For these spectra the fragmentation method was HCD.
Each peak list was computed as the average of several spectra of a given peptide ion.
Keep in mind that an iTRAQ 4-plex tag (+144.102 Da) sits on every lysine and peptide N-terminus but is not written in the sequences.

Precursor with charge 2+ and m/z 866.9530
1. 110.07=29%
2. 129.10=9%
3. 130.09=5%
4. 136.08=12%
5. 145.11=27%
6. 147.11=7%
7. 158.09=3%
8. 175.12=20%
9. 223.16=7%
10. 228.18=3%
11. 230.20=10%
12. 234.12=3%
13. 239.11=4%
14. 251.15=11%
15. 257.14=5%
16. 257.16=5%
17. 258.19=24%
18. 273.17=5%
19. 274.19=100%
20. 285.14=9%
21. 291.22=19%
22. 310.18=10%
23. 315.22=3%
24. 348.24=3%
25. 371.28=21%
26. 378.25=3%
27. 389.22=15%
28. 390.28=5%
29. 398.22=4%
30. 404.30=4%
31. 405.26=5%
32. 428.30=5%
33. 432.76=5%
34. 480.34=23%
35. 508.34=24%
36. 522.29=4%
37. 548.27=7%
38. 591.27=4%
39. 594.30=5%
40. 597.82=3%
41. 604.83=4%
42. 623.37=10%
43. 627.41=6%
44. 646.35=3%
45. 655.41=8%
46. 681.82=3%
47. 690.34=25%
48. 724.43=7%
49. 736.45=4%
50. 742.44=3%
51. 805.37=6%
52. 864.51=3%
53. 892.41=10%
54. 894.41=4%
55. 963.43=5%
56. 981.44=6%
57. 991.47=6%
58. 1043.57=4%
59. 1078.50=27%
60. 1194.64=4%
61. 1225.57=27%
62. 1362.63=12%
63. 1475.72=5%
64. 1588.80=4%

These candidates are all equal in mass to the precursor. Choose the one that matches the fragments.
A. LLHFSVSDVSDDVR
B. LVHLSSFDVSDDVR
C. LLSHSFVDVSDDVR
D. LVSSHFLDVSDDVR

(A)
Matches (b and y ions) = 20 for A, 10 for B, 13 for C and 10 for D.

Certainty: near certain
Matched peaks:
  110.07 imm(H)
  145.11 intact tag
  158.09 y1-NH3
  175.12 y1
  223.16 int(LH-CO)
  230.20 a1
  251.15 int(LH)
  257.14 int(HF-CO)
  257.16 y2-NH3
  258.19 b1
  274.19 y2
  285.14 int(HF)
  371.28 b2
  389.22 y3
  398.22 int(LHF)
  480.34 a3
  508.34 b3
  522.29 b8^2
  591.27 y5
  627.41 a4
  655.41 b4
  681.82 y12^2
  690.34 y6
  724.43 b5-H2O
  742.44 b5
  805.37 y7
  892.41 y8
  991.47 y9
  1043.57 b8
  1078.50 y10
  1225.57 y11
  1362.63 y12
  1475.72 y13